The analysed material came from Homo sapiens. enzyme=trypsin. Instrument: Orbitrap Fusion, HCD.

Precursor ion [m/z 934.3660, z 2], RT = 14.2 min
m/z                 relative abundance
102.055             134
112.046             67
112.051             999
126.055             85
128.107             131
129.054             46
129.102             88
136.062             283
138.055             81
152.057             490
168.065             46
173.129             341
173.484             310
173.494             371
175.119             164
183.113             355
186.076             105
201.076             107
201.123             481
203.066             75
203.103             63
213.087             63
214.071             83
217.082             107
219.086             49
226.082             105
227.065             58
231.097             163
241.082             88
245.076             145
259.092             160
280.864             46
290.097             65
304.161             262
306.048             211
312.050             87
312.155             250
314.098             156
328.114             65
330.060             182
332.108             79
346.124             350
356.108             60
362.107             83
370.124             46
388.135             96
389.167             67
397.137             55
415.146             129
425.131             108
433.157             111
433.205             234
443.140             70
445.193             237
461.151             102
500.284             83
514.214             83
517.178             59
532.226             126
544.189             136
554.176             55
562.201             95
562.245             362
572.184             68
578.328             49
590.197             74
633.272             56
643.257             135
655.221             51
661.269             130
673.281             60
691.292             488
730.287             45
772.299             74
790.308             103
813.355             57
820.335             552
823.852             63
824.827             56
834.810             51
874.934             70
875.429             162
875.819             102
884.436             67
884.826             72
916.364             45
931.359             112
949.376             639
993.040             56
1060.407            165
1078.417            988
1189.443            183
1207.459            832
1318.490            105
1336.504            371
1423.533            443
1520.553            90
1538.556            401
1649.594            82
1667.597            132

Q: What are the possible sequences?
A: VTEDSEEEEEEEEER
How sure: 99%

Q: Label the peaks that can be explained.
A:
1078.42  y8
1207.46  y9
949.38  y7
820.34  y6
691.29  y5
201.12  b2
1423.53  y11
1538.56  y12
1336.50  y10
562.25  y4
183.11  b2-H2O
346.12  int TED
173.13  a2
304.16  y2
312.16  b3-H2O
445.19  b4
433.21  y3
1189.44  y9-H2O
1060.41  y8-H2O
175.12  y1
231.10  int TE
259.09  int EE
314.10  int EDS-H2O
245.08  int ED
643.26  b6-H2O
102.06  E immonium
1667.60  y13
661.27  b6
532.23  b5
931.36  y7-H2O
433.16  int TEDS
217.08  int SE
1318.49  y10-H2O
790.31  b7
461.15  int EDSE
875.82  y14-H2O++
388.14  int EEE
1520.55  y12-H2O
241.08  int EE-H2O
514.21  b5-H2O
1649.59  y13-H2O
332.11  int EDS
203.07  int DS
772.30  b7-H2O
884.83  y14++
328.11  int TED-H2O
203.10  int TE-CO
213.09  int TE-H2O
673.28  y5-H2O
517.18  int EEEE
227.07  int ED-H2O
633.27  a6
370.12  int EEE-H2O

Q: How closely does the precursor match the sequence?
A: Calc. m/z 934.3636, error +2.6 ppm.